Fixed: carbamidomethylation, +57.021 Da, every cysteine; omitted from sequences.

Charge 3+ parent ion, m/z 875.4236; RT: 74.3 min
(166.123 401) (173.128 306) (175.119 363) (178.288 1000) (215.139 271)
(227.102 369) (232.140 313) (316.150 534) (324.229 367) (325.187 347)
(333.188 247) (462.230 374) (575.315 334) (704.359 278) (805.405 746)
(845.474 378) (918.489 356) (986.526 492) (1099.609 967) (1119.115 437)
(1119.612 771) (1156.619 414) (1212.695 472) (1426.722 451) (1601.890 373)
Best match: SVNSMGLGIM(ox)GGGSLEEALTELETGR
Assignment confidence: 0.45
Close rivals: SVNSM(ox)GLGIMGGGSLEEALTELETGR [0.45]
Positional isomers that this scan does not fully resolve.
Source protein: NADH-quinone oxidoreductase subunit G (nuoG, Q8XCX2)
Peaks accounted for, assuming the first:
(166.123 401)(none) (173.128 306)(none) (175.119 363)(y1+) (178.288 1000)(none) (215.139 271)(none)
(227.102 369)(none) (232.140 313)(y2+) (316.150 534)(none) (324.229 367)(none) (325.187 347)(none)
(333.188 247)(y3+) (462.230 374)(y4+) (575.315 334)(y5+) (704.359 278)(y6+) (805.405 746)(y7+)
(845.474 378)(none) (918.489 356)(y8+) (986.526 492)(none) (1099.609 967)(none) (1119.115 437)(none)
(1119.612 771)(none) (1156.619 414)(none) (1212.695 472)(none) (1426.722 451)(none) (1601.890 373)(none)

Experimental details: Organism: Escherichia coli. Recorded for this sample: run type: fraction series; strain: K12; material: affinity pull-down eluate from cell lysate; genotype: SPA-tagged yacL; treatment: anti-FLAG pull-down, bait YacL; extract: sulfo-SDA crosslinked tryptic peptides, peptide size exclusion fraction; fraction: SEC fraction 06. Digestion: trypsin. Note that the instrument was Orbitrap Fusion Lumos.